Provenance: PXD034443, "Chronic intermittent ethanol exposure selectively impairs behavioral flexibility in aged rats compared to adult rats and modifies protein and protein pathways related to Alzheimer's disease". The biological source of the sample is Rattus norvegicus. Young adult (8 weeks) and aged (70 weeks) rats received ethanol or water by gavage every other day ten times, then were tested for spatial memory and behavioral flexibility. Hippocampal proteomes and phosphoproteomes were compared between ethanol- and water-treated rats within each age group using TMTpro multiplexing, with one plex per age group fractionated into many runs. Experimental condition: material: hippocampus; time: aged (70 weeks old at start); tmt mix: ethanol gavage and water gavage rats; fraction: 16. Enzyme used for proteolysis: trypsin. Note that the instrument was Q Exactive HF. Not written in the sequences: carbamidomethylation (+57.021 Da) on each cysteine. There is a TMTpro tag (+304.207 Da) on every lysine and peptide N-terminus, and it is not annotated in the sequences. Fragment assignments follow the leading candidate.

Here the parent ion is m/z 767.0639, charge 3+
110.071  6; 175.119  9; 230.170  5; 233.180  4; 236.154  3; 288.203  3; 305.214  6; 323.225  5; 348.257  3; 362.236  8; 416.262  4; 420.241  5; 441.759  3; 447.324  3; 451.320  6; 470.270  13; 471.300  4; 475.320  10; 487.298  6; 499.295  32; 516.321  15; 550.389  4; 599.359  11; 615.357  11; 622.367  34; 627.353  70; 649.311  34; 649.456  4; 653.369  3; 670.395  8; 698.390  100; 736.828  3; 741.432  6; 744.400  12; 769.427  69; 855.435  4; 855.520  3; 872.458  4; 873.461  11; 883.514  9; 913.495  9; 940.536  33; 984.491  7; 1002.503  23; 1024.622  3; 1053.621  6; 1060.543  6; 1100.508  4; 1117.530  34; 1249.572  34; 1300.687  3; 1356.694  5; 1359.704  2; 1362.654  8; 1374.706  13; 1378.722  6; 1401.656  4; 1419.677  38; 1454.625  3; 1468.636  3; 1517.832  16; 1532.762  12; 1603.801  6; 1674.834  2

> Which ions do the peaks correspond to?
175.119	y1+ +R
288.203	y2+ +L
416.262	y3+ +Q
487.298	y4+ +A
615.357	y5+ +Q
744.400	y6+ +E
872.458	y7+ +Q
362.236	b1+ +G
499.295	b2+ +H
627.353	b3+ +Q
698.390	b4+ +A
769.427	b5+ +A
441.759	b6++ +L
470.270	b7++ +G
855.435	y7-NH3+
471.300	a2+
599.359	a3+
670.395	a4+
741.432	a5+
110.071	imm(H)
305.214	whole tag

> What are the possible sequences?
GHQAALGLMDEQEQAQLR
ID confidence: almost certain
Could also be: -

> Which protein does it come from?
Secernin-2 (Scrn2, Q6AYR8), residues 361 to 378.

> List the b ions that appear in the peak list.
b1, b2, b3, b4, b5, b6 and b7.

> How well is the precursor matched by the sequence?
The error is -0.5 ppm, given a calculated m/z of 767.0643.